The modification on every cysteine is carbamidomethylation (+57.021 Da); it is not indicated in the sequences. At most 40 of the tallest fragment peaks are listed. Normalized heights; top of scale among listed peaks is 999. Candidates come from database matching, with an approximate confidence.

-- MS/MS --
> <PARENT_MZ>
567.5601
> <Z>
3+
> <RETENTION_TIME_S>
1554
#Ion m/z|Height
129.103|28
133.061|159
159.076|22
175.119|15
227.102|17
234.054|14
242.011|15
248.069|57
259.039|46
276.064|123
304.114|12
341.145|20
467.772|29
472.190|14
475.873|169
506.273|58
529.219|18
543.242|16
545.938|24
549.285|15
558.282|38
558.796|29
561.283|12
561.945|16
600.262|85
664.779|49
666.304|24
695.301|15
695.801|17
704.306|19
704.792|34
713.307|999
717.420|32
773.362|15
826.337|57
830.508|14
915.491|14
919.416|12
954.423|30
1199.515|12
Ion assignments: 175.119 y1, 506.273 y4, 666.304 y5, 826.337 y6, 954.423 y7, 543.242 y8(2+), 1199.515 y9, 600.262 y9(2+), 664.779 y10(2+), 713.307 y11(2+), 475.873 y11(3+), 529.219 y12(3+), 276.064 b2, 704.306 y11-H2O(2+), 704.792 y11-NH3(2+), 248.069 a2, 227.102 internal PE, 341.145 internal PEN, 472.190 internal PENM
ID: DCPENMKCCPFSR, secure, 99%
Formula: C67H105N21O23S4
Calculated mass: 1699.6575 Da
Precursor error: +0.6 ppm
Intensity explained: 76%
Measured neutral mass: 1699.658 Da

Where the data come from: Recorded for this sample: run type: standard. Fragmentation = HCD. The sample consists of synthetic peptides.